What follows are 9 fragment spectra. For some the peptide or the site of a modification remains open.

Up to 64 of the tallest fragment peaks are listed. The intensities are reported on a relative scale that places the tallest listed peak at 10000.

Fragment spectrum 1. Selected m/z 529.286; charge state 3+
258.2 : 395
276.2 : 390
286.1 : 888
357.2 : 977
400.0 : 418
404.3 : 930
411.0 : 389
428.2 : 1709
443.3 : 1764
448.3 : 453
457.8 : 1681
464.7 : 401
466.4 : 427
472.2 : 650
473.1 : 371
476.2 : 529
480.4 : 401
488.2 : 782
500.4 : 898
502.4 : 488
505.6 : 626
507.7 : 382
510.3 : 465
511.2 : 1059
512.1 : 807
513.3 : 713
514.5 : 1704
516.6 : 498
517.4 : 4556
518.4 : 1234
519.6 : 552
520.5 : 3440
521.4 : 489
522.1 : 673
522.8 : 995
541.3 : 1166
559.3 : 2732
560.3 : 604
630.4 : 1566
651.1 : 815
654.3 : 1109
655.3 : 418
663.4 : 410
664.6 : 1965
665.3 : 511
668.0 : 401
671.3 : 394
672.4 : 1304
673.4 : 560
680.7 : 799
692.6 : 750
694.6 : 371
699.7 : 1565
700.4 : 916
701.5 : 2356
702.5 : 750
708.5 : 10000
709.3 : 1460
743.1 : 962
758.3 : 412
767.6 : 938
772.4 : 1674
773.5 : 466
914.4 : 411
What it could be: {"AVDQEKNELADLLK": "95%"}
Elemental formula: C68H116N18O25
Theoretical neutral mass: 1584.8359 Da
Peak labels:
258.2: a3+
286.1: b3+
457.8: b8++
488.2: y4+
514.5: b9++
559.3: y5+
560.3: y5+ M+1
651.1: y11++
654.3: b6-NH3+ or y6-H2O+
671.3: b6+
672.4: y6+
673.4: y6+ M+1
708.5: y12++
914.4: b8+

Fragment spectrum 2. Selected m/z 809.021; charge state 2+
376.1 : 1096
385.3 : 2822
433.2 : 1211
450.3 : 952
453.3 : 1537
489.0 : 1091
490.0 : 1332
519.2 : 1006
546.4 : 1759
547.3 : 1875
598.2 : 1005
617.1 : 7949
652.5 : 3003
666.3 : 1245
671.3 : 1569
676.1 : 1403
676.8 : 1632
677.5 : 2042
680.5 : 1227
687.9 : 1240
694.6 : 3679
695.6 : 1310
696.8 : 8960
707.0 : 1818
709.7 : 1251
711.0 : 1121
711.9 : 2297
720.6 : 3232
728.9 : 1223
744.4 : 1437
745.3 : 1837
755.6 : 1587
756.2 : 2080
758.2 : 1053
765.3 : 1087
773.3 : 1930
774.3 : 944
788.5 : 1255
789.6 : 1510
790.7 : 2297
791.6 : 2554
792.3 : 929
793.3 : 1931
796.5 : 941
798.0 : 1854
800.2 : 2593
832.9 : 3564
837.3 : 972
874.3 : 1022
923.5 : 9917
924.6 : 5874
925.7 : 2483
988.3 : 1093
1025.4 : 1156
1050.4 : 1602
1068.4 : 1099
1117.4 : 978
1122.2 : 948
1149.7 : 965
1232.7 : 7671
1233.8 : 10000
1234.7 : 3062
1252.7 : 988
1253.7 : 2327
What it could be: {"VTIAPLVPPIVVSLAK": "45%"}
Peak labels:
385.3: b4+
617.1: y12++
652.5: y13++
694.6: b7+
695.6: b7+ M+1
791.6: b8+
800.2: p-H2O++
923.5: y9+
924.6: y9+ M+1
1232.7: y12+

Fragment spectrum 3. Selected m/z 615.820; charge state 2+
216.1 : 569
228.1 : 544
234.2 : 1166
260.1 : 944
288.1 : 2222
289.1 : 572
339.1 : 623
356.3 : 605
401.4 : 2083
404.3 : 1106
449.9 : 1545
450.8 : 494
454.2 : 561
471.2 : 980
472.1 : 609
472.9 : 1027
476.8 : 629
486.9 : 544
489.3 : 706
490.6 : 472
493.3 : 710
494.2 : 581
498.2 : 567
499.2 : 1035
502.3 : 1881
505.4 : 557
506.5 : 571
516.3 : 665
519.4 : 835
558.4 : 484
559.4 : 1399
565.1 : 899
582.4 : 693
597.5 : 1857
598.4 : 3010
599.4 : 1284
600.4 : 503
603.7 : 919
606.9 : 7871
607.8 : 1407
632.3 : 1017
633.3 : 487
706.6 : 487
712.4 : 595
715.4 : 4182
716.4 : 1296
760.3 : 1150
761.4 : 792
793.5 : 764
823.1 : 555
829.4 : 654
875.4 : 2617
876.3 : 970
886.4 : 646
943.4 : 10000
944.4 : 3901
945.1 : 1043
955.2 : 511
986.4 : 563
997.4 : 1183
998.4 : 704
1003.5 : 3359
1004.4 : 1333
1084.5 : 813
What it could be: {"QSEGTEKLPNK": "65%"}
Peak labels:
216.1: b2+
454.2: y4-NH3+
471.2: y4+
582.4: y5-NH3+
606.9: p-H2O++
632.3: b6+
633.3: b6+ M+1
760.3: b7+
829.4: y7+
886.4: y8+
1084.5: b10+

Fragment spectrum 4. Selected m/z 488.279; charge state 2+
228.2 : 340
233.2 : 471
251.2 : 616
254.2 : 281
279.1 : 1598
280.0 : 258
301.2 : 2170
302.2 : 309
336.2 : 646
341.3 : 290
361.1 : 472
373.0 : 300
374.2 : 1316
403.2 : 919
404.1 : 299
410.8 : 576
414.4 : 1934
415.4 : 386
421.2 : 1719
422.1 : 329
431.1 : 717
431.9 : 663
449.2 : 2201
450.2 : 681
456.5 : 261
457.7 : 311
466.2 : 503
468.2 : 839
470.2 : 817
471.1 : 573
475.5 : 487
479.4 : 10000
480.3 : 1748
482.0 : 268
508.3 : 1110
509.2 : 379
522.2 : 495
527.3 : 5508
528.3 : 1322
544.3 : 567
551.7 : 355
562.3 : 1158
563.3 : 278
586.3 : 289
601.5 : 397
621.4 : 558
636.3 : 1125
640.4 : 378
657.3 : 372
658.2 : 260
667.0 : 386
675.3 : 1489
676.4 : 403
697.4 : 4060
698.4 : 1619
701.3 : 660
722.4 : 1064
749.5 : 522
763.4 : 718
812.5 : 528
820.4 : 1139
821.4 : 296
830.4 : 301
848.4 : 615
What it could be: {"LATEFLGPK": "35%", "IVSPIFDGK": "15%"}
More than one sequence is compatible with the scan.
Peak labels (top candidate):
301.2: y3+
414.4: y4+
479.4: p-H2O++
562.3: b5+
563.3: b5+ M+1
657.3: b6-H2O+
675.3: b6+
676.4: b6+ M+1

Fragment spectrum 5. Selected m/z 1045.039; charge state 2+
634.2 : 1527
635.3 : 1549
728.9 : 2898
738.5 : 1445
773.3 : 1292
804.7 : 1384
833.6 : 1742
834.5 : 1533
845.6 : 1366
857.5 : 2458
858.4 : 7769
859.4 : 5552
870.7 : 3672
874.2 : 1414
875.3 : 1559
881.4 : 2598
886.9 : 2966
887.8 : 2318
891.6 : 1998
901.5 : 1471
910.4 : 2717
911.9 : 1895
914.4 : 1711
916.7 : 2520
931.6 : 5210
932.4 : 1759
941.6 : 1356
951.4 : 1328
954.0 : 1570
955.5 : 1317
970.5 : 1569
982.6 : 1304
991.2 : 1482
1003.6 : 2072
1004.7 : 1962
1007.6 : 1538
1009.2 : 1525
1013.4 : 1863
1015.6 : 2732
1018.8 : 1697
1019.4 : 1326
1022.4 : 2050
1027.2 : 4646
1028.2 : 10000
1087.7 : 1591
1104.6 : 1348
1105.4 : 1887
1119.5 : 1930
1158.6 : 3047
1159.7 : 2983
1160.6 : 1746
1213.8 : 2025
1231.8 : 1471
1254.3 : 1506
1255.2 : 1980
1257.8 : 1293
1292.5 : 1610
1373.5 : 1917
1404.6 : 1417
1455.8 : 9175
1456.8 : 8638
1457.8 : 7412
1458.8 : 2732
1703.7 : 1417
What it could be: {"FDELEPSIGVSGPSSVVLEK": "35%"}
Peak labels:
634.2: b5+
858.4: y8+
931.6: b8+
970.5: b9-H2O+
1087.7: b10+
1158.6: y12+
1455.8: y15+
1456.8: y15+ M+1

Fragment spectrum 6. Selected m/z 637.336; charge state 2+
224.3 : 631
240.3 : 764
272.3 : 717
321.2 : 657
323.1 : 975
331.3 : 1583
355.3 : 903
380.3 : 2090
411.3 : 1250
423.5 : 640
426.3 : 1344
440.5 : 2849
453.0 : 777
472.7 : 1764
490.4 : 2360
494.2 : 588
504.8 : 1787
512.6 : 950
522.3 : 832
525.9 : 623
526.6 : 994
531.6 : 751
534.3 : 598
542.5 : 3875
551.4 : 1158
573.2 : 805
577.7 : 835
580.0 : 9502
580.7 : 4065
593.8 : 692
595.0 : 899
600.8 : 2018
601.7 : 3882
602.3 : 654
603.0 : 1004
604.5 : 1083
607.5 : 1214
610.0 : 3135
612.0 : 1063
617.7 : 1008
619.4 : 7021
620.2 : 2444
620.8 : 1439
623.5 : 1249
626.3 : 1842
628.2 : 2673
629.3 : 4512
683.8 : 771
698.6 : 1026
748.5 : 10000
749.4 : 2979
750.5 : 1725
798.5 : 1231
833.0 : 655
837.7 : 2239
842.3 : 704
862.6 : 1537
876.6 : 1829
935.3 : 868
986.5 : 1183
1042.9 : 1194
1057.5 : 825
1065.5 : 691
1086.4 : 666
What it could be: unknown

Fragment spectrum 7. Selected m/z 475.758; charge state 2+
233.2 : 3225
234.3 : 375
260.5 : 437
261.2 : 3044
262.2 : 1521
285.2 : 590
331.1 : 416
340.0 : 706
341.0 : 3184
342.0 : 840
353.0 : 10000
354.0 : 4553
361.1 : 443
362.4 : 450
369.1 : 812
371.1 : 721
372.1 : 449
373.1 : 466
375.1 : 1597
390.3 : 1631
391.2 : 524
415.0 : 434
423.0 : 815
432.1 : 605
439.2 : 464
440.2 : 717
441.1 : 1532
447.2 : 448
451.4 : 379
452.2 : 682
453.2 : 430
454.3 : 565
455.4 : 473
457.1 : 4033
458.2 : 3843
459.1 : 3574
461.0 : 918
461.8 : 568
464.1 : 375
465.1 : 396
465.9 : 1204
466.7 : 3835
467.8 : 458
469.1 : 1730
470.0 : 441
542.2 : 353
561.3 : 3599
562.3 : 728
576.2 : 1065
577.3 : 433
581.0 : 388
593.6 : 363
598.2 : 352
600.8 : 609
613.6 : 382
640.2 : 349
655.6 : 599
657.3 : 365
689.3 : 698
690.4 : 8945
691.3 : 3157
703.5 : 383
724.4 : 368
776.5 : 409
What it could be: {"FLEWLSR": "75%"}
Peak labels:
233.2: a2+
261.2: b2+
262.2: y2+
375.1: y3+
390.3: b3+
391.2: b3+ M+1
466.7: p-H2O++
561.3: y4+
562.3: y4+ M+1
576.2: b4+
577.3: b4+ M+1
689.3: b5+
690.4: y5+
691.3: y5+ M+1
776.5: b6+

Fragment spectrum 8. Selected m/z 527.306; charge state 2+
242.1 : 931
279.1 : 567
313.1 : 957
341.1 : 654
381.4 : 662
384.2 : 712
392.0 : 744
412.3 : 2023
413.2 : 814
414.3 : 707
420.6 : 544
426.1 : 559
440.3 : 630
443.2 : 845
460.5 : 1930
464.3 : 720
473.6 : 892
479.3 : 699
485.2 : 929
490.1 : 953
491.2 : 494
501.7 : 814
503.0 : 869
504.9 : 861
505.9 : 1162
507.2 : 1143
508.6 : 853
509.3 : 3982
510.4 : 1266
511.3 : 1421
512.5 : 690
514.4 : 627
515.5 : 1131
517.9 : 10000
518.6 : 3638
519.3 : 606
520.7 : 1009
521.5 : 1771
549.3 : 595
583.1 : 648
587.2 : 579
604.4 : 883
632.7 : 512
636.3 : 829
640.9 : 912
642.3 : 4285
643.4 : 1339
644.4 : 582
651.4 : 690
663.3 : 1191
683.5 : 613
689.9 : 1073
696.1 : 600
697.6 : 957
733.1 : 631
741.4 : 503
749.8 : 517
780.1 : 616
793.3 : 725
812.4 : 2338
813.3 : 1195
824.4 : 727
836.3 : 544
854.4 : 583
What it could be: {"IQAVPEALGR": "50%"}
Peak labels:
242.1: b2+
313.1: b3+
384.2: a4+
412.3: b4+
509.3: b5+
510.4: b5+ M+1
517.9: p-H2O++
642.3: y6+
643.4: y6+ M+1
741.4: y7+
812.4: y8+
813.3: y8+ M+1

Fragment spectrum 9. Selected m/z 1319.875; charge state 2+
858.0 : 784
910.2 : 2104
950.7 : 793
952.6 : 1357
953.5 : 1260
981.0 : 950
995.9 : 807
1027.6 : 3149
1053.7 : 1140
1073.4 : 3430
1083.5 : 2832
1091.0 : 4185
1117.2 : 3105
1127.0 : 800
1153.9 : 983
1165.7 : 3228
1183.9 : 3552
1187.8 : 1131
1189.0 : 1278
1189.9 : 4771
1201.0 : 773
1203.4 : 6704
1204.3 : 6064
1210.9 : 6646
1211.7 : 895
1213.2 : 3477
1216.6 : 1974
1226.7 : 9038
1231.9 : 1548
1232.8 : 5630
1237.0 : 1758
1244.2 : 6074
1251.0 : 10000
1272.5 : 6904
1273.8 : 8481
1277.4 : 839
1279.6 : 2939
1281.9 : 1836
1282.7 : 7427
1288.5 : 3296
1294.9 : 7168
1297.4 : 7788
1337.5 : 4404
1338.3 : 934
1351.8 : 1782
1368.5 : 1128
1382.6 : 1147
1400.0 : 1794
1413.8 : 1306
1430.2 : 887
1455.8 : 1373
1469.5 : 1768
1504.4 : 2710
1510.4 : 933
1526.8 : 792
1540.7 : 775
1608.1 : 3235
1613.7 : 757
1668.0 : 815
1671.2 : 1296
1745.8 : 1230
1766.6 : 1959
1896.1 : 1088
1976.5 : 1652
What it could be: no peptide assigned

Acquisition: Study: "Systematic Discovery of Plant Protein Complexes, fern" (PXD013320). The sample was taken from Ceratopteris richardii. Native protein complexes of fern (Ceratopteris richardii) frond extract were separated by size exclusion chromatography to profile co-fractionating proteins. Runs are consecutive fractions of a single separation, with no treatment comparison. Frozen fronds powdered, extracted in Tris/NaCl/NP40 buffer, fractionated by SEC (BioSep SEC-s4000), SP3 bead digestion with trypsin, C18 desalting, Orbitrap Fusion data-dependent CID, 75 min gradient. Digestion enzyme: trypsin. Instrument used: Orbitrap Fusion. MS2 resolution: low (0.5 m/z tolerance).